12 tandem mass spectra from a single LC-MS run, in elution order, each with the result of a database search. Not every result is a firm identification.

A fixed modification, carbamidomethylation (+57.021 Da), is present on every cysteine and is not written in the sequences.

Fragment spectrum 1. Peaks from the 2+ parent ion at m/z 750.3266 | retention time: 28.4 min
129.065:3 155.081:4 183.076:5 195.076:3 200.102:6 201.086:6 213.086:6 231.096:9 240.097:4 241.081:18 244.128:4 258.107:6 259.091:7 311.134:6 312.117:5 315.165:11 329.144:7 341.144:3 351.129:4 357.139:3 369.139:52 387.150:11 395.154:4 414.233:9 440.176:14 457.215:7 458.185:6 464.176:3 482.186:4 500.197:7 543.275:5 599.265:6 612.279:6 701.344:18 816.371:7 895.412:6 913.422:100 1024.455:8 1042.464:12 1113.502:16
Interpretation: EEQAEPDGTEVAD[-18.0106]K
Reliability: 0.90
Other candidates: none
Calculated monoisotopic mass: 1498.6423 Da | Precursor error: -2.5 ppm | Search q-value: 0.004
Matched peaks:
129.065 3 ?
155.081 4 ?
183.076 5 internal AE-H2O
195.076 3 ?
200.102 6 internal QA
201.086 6 internal AE
213.086 6 internal PD
231.096 9 a2
240.097 4 internal EQ-H2O
241.081 18 b2-H2O
244.128 4 y2
258.107 6 internal EQ
259.091 7 b2
311.134 6 internal EQA-H2O
312.117 5 ?
315.165 11 y3
329.144 7 internal EQA
341.144 3 ?
351.129 4 ?
357.139 3 ?
369.139 52 b3-H2O
387.150 11 b3
395.154 4 ?
414.233 9 y4
440.176 14 b4-H2O
457.215 7 y9²⁺
458.185 6 b4
464.176 3 ?
482.186 4 ?
500.197 7 internal PDGTE
543.275 5 y5
599.265 6 internal PDGTEV
612.279 6 y12-H2O²⁺
701.344 18 y7
816.371 7 y8
895.412 6 y9-H2O
913.422 100 y9
1024.455 8 y10-H2O
1042.464 12 y10
1113.502 16 y11

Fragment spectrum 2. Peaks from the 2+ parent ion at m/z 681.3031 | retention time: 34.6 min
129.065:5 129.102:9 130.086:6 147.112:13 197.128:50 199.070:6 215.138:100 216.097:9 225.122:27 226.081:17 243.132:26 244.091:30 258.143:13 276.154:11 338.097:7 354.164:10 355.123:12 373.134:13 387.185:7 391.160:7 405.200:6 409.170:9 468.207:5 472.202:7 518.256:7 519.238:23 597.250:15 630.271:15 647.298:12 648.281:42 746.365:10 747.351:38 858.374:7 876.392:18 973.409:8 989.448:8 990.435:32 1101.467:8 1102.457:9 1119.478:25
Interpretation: ELENEVENEQ[+0.9840]K
Reliability: 0.99
Other candidates: none
Calculated monoisotopic mass: 1360.5994 Da | Precursor error: -5.7 ppm | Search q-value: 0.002
Matched peaks:
129.065 5 ?
129.102 9 y1-H2O
130.086 6 y1-NH3
147.112 13 y1
197.128 50 ?
199.070 6 ?
215.138 100 a2
216.097 9 internal EN-CO
225.122 27 b2-H2O
226.081 17 internal EN-H2O
243.132 26 b2
244.091 30 internal EN
258.143 13 y2-H2O
276.154 11 y2
338.097 7 ?
354.164 10 b3-H2O
355.123 12 internal ENE-H2O
373.134 13 internal ENE
387.185 7 y3-H2O
391.160 7 ?
405.200 6 y3
409.170 9 ?
468.207 5 b4-H2O
472.202 7 internal ENEV
518.256 7 ?
519.238 23 y4
597.250 15 b5-H2O
630.271 15 y5-H2O
647.298 12 ?
648.281 42 y5
746.365 10 ?
747.351 38 y6
858.374 7 y7-H2O
876.392 18 y7
973.409 8 y8-NH3
989.448 8 ?
990.435 32 y8
1101.467 8 y9-H2O
1102.457 9 y9-NH3
1119.478 25 y9

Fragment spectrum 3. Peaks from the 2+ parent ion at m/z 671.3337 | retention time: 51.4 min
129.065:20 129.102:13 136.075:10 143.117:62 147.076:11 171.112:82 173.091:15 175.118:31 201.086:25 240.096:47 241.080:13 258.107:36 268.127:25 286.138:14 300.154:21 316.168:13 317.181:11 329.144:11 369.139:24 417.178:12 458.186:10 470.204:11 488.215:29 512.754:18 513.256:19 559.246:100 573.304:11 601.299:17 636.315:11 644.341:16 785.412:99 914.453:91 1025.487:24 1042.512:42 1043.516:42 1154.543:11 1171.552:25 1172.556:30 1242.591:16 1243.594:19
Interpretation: VAEQELLD[-18.0106]ASER
Reliability: 0.50
Other candidates: VAEQELLDAS[-18.0106]ER, 0.20; VAEQELLDASE[-18.0106]R, 0.15
Positional isomers that this scan does not fully resolve.
Matched peaks, taking the likeliest candidate:
129.065 20 ?
129.102 13 ?
136.075 10 ?
143.117 62 a2
147.076 11 ?
171.112 82 b2
173.091 15 internal AE-CO
175.118 31 y1
201.086 25 internal AE
240.096 47 internal EQ-H2O
241.080 13 ?
258.107 36 internal EQ
268.127 25 ?
286.138 14 ?
300.154 21 b3
316.168 13 ?
317.181 11 ?
329.144 11 internal AEQ
369.139 24 ?
417.178 12 ?
458.186 10 internal AEQE
470.204 11 ?
488.215 29 ?
512.754 18 y9-H2O²⁺
513.256 19 y9-H2O²⁺ 13C
559.246 100 y5
573.304 11 ?
601.299 17 ?
636.315 11 ?
644.341 16 ?
785.412 99 y7
914.453 91 y8
1025.487 24 y9-NH3
1042.512 42 y9
1043.516 42 y9 13C
1154.543 11 ?
1171.552 25 y10
1172.556 30 y10 13C
1242.591 16 y11
1243.594 19 y11 13C

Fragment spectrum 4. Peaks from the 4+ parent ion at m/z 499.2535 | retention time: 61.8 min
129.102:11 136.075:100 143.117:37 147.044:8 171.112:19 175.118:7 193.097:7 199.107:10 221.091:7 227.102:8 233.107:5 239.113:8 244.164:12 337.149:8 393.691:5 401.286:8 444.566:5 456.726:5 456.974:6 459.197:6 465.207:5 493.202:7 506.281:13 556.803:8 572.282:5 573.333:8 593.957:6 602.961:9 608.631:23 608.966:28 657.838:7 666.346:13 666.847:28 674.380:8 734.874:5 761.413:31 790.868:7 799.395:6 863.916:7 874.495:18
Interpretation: VAPEEHPTLLTEAPLNPK and a potassium ion in place of a proton (+37.956 Da), position not fixed by the fragments
Reliability: 0.40
Other candidates: none
Matched peaks:
129.102 11 y1-H2O
136.075 100 ?
143.117 37 a2
147.044 8 ?
171.112 19 b2
175.118 7 ?
193.097 7 ?
199.107 10 ?
221.091 7 ?
227.102 8 ?
233.107 5 ?
239.113 8 ?
244.164 12 y2
337.149 8 ?
393.691 5 ?
401.286 8 ?
444.566 5 ?
456.726 5 y16⁴⁺
456.974 6 y16⁴⁺ 13C
459.197 6 ?
465.207 5 internal EHPT
493.202 7 internal PEEH
506.281 13 ?
556.803 8 ?
572.282 5 ?
573.333 8 ?
593.957 6 ?
602.961 9 ?
608.631 23 y16³⁺
608.966 28 y16³⁺ 13C
657.838 7 y12-NH3²⁺
666.346 13 y12²⁺
666.847 28 ?
674.380 8 ?
734.874 5 y13²⁺
761.413 31 ?
790.868 7 ?
799.395 6 y14²⁺
863.916 7 y15²⁺
874.495 18 ?

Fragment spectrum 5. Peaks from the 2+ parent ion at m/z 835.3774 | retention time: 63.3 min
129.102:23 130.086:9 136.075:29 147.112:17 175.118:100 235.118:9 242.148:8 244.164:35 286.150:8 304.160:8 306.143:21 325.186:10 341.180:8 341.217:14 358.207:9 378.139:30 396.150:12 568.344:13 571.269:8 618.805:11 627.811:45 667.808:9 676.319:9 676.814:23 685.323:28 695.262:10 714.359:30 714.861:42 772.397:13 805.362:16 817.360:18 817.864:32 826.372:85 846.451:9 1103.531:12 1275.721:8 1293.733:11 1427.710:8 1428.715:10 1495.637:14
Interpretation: no peptide assigned

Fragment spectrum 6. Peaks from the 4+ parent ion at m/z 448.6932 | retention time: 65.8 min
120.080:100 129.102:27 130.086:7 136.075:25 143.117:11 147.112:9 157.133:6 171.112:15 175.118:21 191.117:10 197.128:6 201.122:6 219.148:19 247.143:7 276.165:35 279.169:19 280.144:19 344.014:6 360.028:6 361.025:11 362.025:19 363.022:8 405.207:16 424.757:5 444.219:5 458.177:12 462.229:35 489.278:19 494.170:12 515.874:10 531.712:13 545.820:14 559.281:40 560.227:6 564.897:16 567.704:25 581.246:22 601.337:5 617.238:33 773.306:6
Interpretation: VFAENEYGIGDPGETR with a potassium ion in place of a proton (+37.956 Da); the site is not settled
Reliability: 0.40
Other candidates: none
Matched peaks:
120.080 100 immonium F
129.102 27 ?
130.086 7 ?
136.075 25 immonium Y
143.117 11 internal GI-CO
147.112 9 ?
157.133 6 ?
171.112 15 internal GI
175.118 21 y1
191.117 10 ?
197.128 6 ?
201.122 6 ?
219.148 19 a2
247.143 7 b2
276.165 35 y2
279.169 19 ?
280.144 19 y5²⁺
344.014 6 ?
360.028 6 ?
361.025 11 ?
362.025 19 ?
363.022 8 ?
405.207 16 y3
424.757 5 ?
444.219 5 y4-H2O
458.177 12 ?
462.229 35 y4
489.278 19 ?
494.170 12 ?
515.874 10 ?
531.712 13 ?
545.820 14 ?
559.281 40 y5
560.227 6 ?
564.897 16 ?
567.704 25 ?
581.246 22 ?
601.337 5 ?
617.238 33 ?
773.306 6 y14²⁺

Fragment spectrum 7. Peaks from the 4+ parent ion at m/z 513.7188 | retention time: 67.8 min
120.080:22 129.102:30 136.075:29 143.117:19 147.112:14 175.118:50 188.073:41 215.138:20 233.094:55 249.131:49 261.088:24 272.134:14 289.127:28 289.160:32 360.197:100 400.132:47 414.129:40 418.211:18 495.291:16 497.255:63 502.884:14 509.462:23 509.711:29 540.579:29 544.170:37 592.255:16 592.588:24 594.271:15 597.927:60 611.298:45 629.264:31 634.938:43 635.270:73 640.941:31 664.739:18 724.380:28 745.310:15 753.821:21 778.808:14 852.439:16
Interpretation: MEGDLNEMEIQLNHANR with a calcium ion in place of two protons (+37.947 Da); the site is not settled
Reliability: 0.90
Other candidates: none
Matched peaks:
120.080 22 ?
129.102 30 ?
136.075 29 ?
143.117 19 ?
147.112 14 ?
175.118 50 y1
188.073 41 ?
215.138 20 ?
233.094 55 a2
249.131 49 y4²⁺
261.088 24 b2
272.134 14 y2-NH3
289.127 28 ?
289.160 32 y2
360.197 100 y3
400.132 47 ?
414.129 40 ?
418.211 18 y7-NH3²⁺
495.291 16 ?
497.255 63 y4
502.884 14 y12³⁺
509.462 23 parent-NH3⁴⁺
509.711 29 parent-NH3⁴⁺ 13C
540.579 29 y13³⁺
544.170 37 ?
592.255 16 ?
592.588 24 ?
594.271 15 y5-NH3
597.927 60 y15³⁺
611.298 45 y5
629.264 31 ?
634.938 43 ?
635.270 73 ?
640.941 31 y16³⁺
664.739 18 ?
724.380 28 y6
745.310 15 y12-NH3²⁺
753.821 21 y12²⁺
778.808 14 ?
852.439 16 y7

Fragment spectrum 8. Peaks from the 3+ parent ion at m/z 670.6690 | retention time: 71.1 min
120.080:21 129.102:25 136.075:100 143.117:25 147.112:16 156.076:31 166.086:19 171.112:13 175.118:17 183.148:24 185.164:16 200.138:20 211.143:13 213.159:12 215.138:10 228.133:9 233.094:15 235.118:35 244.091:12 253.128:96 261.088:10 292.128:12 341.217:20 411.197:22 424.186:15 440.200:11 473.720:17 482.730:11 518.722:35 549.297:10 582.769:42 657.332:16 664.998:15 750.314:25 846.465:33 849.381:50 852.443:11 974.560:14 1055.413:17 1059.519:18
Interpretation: NLFSVPGAPDKPTVSSVTR + a calcium ion in place of two protons (+37.947 Da) (site open)
Reliability: 0.40
Other candidates: none
Matched peaks:
120.080 21 immonium F
129.102 25 ?
136.075 100 ?
143.117 25 ?
147.112 16 ?
156.076 31 ?
166.086 19 ?
171.112 13 ?
175.118 17 y1
183.148 24 ?
185.164 16 ?
200.138 20 a2
211.143 13 ?
213.159 12 ?
215.138 10 ?
228.133 9 b2
233.094 15 ?
235.118 35 ?
244.091 12 ?
253.128 96 ?
261.088 10 ?
292.128 12 ?
341.217 20 ?
411.197 22 ?
424.186 15 ?
440.200 11 ?
473.720 17 ?
482.730 11 ?
518.722 35 ?
549.297 10 y5
582.769 42 b11²⁺
657.332 16 ?
664.998 15 parent-NH3³⁺
750.314 25 ?
846.465 33 y8
849.381 50 ?
852.443 11 ?
974.560 14 y9
1055.413 17 ?
1059.519 18 ?

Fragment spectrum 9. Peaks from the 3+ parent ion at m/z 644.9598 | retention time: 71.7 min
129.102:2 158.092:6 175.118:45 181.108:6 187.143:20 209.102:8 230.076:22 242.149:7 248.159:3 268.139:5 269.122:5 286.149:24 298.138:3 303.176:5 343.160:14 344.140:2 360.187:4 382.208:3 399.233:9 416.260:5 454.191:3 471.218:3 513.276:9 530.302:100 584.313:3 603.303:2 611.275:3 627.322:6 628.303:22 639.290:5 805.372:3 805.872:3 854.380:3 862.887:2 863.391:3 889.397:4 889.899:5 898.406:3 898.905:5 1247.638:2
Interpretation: HADSVAELGEQIDNLQR, carrying a calcium ion in place of two protons (+37.947 Da) at an undetermined site
Reliability: 0.40
Other candidates: none
Matched peaks:
129.102 2 ?
158.092 6 y1-NH3
175.118 45 y1
181.108 6 a2
187.143 20 ?
209.102 8 b2
230.076 22 internal DN
242.149 7 internal QI
248.159 3 ?
268.139 5 ?
269.122 5 ?
286.149 24 y2-NH3
298.138 3 ?
303.176 5 y2
343.160 14 internal IDN
344.140 2 ?
360.187 4 ?
382.208 3 ?
399.233 9 y3-NH3
416.260 5 y3
454.191 3 ?
471.218 3 internal QIDN
513.276 9 y4-NH3
530.302 100 y4
584.313 3 ?
603.303 2 ?
611.275 3 ?
627.322 6 y5-H2O
628.303 22 y5-NH3
639.290 5 parent-NH3³⁺
805.372 3 y14²⁺
805.872 3 y14²⁺ 13C
854.380 3 y15-NH3²⁺
862.887 2 y15²⁺
863.391 3 y15²⁺ 13C
889.397 4 y16-H2O²⁺
889.899 5 y16-NH3²⁺
898.406 3 y16²⁺
898.905 5 y16²⁺ 13C
1247.638 2 ?

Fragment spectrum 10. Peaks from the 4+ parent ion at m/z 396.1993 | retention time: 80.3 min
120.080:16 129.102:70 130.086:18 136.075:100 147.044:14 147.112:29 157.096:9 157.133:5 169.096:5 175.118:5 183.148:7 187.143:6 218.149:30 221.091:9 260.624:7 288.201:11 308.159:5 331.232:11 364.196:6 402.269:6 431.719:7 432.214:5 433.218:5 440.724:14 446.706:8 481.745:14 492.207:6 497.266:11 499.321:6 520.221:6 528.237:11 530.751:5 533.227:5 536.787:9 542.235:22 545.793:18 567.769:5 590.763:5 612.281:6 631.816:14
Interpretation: YGVGDPILTEPAIAK with a calcium ion in place of two protons (+37.947 Da) (unlocalised)
Reliability: 0.90
Other candidates: none
Matched peaks:
120.080 16 ?
129.102 70 y1-H2O
130.086 18 y1-NH3
136.075 100 immonium Y
147.044 14 ?
147.112 29 y1
157.096 9 internal GV
157.133 5 ?
169.096 5 internal PA
175.118 5 ?
183.148 7 ?
187.143 6 ?
218.149 30 y2
221.091 9 b2
260.624 7 ?
288.201 11 ?
308.159 5 ?
331.232 11 y3
364.196 6 ?
402.269 6 y4
431.719 7 y8-H2O²⁺
432.214 5 y8-NH3²⁺
433.218 5 ?
440.724 14 y8²⁺
446.706 8 ?
481.745 14 ?
492.207 6 b5
497.266 11 y9²⁺
499.321 6 y5
520.221 6 ?
528.237 11 ?
530.751 5 ?
533.227 5 ?
536.787 9 y10-H2O²⁺
542.235 22 ?
545.793 18 y10²⁺
567.769 5 ?
590.763 5 ?
612.281 6 ?
631.816 14 y12²⁺

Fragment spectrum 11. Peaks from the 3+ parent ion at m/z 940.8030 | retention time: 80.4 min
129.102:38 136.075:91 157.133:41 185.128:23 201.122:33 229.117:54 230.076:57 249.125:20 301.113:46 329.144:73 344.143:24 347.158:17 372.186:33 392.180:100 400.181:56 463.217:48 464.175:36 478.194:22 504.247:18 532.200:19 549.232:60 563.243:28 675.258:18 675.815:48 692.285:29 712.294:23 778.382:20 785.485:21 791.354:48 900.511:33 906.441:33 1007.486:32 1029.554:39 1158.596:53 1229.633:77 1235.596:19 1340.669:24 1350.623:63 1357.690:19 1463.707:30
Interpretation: ALQEAHQQTLDDLQAEEDKVNTLT[-18.0106]K
Reliability: 0.40
Other candidates: ALQEAHQQTLDDLQAEEDKVNT[-18.0106]LTK, 0.40
Positional isomers that this scan does not fully resolve.
Matched peaks, taking the likeliest candidate:
129.102 38 y1-H2O
136.075 91 ?
157.133 41 a2
185.128 23 b2
201.122 33 ?
229.117 54 ?
230.076 57 ?
249.125 20 ?
301.113 46 ?
329.144 73 internal QEA
344.143 24 internal LDD
347.158 17 ?
372.186 33 ?
392.180 100 ?
400.181 56 ?
463.217 48 ?
464.175 36 ?
478.194 22 ?
504.247 18 b9²⁺
532.200 19 ?
549.232 60 ?
563.243 28 ?
675.258 18 ?
675.815 48 b12²⁺
692.285 29 ?
712.294 23 ?
778.382 20 b7
785.485 21 y7
791.354 48 ?
900.511 33 y8
906.441 33 b8
1007.486 32 b9
1029.554 39 y9
1158.596 53 y10
1229.633 77 y11
1235.596 19 b11
1340.669 24 y12-NH3
1350.623 63 b12
1357.690 19 y12
1463.707 30 b13

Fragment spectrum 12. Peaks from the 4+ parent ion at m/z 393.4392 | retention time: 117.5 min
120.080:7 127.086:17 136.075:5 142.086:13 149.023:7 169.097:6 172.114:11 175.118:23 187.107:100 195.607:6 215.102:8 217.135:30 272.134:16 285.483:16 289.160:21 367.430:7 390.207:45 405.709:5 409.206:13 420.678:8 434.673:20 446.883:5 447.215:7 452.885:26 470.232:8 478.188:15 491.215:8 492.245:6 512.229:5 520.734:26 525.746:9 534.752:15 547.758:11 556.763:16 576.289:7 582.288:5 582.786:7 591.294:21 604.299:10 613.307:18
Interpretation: DVMLEELSLLTNR + a calcium ion in place of two protons (+37.947 Da) (site open)
Reliability: 0.90
Other candidates: none
Matched peaks:
120.080 7 ?
127.086 17 ?
136.075 5 ?
142.086 13 ?
149.023 7 ?
169.097 6 ?
172.114 11 ?
175.118 23 y1
187.107 100 a2
195.607 6 y3²⁺
215.102 8 b2
217.135 30 ?
272.134 16 y2-NH3
285.483 16 ?
289.160 21 y2
367.430 7 ?
390.207 45 y3
405.709 5 ?
409.206 13 ?
420.678 8 ?
434.673 20 ?
446.883 5 ?
447.215 7 ?
452.885 26 ?
470.232 8 ?
478.188 15 ?
491.215 8 ?
492.245 6 y8²⁺
512.229 5 ?
520.734 26 ?
525.746 9 ?
534.752 15 ?
547.758 11 y9-H2O²⁺
556.763 16 y9²⁺
576.289 7 ?
582.288 5 ?
582.786 7 ?
591.294 21 ?
604.299 10 y10-H2O²⁺
613.307 18 y10²⁺

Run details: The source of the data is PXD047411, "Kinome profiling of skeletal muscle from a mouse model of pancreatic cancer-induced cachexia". Biological source: Mus musculus. Sample details: strain: C57BL/6J; material: quadriceps muscle; extract: multiplexed kinase inhibitor bead enrichment. Cleaved with trypsin. MS/MS on Q Exactive HF, fragmentation by HCD.